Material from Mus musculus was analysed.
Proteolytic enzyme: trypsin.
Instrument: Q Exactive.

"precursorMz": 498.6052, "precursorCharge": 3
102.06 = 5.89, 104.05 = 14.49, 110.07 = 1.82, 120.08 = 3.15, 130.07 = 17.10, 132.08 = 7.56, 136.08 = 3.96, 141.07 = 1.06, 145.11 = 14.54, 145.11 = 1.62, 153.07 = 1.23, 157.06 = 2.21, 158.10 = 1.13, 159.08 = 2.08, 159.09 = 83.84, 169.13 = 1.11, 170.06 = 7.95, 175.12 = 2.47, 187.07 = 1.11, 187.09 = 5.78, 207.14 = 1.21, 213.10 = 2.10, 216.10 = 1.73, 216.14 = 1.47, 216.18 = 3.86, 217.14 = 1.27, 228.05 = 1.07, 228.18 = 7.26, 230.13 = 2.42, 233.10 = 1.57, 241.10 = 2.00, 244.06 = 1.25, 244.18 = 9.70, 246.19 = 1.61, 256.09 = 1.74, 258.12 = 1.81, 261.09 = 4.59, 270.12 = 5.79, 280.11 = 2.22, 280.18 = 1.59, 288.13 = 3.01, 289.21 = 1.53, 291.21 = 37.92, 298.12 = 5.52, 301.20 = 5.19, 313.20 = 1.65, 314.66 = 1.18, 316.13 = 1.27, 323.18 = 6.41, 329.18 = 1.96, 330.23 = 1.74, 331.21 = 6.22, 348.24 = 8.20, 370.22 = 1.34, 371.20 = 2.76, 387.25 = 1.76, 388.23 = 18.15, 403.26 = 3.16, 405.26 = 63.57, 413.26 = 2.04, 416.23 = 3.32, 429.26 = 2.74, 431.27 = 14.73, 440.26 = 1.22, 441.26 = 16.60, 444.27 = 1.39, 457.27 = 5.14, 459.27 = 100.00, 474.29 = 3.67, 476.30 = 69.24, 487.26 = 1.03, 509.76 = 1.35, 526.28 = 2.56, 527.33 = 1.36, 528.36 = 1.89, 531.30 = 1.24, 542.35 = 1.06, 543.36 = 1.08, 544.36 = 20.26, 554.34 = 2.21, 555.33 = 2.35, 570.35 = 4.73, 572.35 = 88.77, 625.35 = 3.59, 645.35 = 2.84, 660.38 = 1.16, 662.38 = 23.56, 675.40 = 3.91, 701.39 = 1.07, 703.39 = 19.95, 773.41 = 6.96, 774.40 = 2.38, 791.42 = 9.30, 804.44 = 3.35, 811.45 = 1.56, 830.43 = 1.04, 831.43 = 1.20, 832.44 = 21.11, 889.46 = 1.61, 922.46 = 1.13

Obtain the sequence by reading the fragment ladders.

The precursor m/z of 498.6052 at charge 3+ translates to a neutral mass of 1492.794 Da.

y series, read from the C-terminus, starting from water plus a proton (19.018):
y1 291.21: +272.19 = K(+144.10)
y2 405.26: +114.05 = N
y3 476.30: +71.04 = A
y4 662.38: +186.08 = W
y5 791.42: +129.04 = E
y6 922.46: +131.04 = M
From the last y ion up to MH+: 571.34 = an unassigned stretch

In the b series, reading runs from the N-terminus and begins at a proton (1.007):
b1 244.18: +243.17 = V with the terminal +144.10
b2 331.21: +87.03 = S
b3 459.27: +128.06 = Q
b4 572.35: +113.08 = L/I
b5 703.39: +131.04 = M
b6 832.44: +129.05 = E

For the matched peptide, (+144.10)-VSQLMEWANK(+144.10), the calculated mass is 1492.795 Da. Telling L from I takes more than these masses.

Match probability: 99%
Annotated peaks: 291.21 is y1 +K(+144.10), 405.26 is y2 +N, 476.30 is y3 +A, 662.38 is y4 +W, 791.42 is y5 +E, 922.46 is y6 +M, 244.18 is b1 +(+144.10)-V, 331.21 is b2 +S, 459.27 is b3 +Q, 572.35 is b4 +L, 703.39 is b5 +M, 832.44 is b6 +E, 387.25 is y2-H2O, 388.23 is y2-NH3, 645.35 is y4-NH3, 323.18 is y4-NH3 2+, 773.41 is y5-H2O, 509.76 is y7-NH3 2+, 313.20 is b2-H2O, 441.26 is b3-H2O, 554.34 is b4-H2O, 555.33 is b4-NH3, 216.18 is a1, 431.27 is a3, 544.36 is a4, 675.40 is a5, 804.44 is a6, 216.10 is internal SQ, 230.13 is internal WA-CO, 233.10 is internal ME-CO, 258.12 is internal WA, 261.09 is internal ME, 288.13 is internal EW-CO, 298.12 is internal EW-H2O, 316.13 is internal EW, 329.18 is internal SQL, 102.06 is immonium E, 104.05 is immonium M, 159.09 is immonium W, 145.11 is whole tag